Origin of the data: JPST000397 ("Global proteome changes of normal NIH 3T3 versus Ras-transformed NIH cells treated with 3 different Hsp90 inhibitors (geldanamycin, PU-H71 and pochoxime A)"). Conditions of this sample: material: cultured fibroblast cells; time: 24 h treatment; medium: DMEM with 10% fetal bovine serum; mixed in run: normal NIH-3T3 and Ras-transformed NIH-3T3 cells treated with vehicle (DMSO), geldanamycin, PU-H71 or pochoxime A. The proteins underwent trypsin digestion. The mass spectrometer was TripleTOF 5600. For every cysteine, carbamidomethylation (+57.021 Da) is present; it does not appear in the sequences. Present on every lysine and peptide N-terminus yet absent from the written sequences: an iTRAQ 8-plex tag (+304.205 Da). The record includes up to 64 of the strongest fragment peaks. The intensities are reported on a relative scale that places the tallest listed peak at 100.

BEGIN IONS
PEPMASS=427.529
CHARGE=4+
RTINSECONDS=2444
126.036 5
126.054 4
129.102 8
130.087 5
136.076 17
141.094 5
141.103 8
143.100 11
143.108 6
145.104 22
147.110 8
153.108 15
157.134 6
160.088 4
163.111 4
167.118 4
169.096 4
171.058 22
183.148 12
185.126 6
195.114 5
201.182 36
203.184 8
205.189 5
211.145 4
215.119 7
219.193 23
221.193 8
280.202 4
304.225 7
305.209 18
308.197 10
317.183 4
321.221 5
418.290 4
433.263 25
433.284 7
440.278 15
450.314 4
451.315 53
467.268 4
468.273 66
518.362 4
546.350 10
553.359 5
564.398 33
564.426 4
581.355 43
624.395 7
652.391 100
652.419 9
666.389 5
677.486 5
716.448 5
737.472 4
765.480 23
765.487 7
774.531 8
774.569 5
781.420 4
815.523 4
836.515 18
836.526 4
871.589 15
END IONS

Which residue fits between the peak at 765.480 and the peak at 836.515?
gap=71.035; residue=alanine (A); residue mass=71.037

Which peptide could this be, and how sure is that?
YLAIAPPIIK 0.99

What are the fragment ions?
Y immonium 136.076, internal AP-CO 141.103, internal LA-CO 157.134, internal AP 169.096, internal LA 185.126, whole tag 305.209, internal PPI 308.197, a1 440.278, y1 451.315, b1 468.273, a2 553.359, y2 564.398, b2 581.355, a3 624.395, b3 652.391, y3 677.486, b4 765.480, y4 774.531, b5 836.515, y5 871.589

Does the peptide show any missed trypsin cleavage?
The peptide contains none.

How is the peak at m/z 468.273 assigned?
mz=468.273; ion=b1; description=the first residue (Y), charge 1+

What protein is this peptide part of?
DNA damage-binding protein 1 (Ddb1, Q3U1J4), residues 245 to 254.

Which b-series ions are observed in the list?
b1, b2, b3, b4 and b5.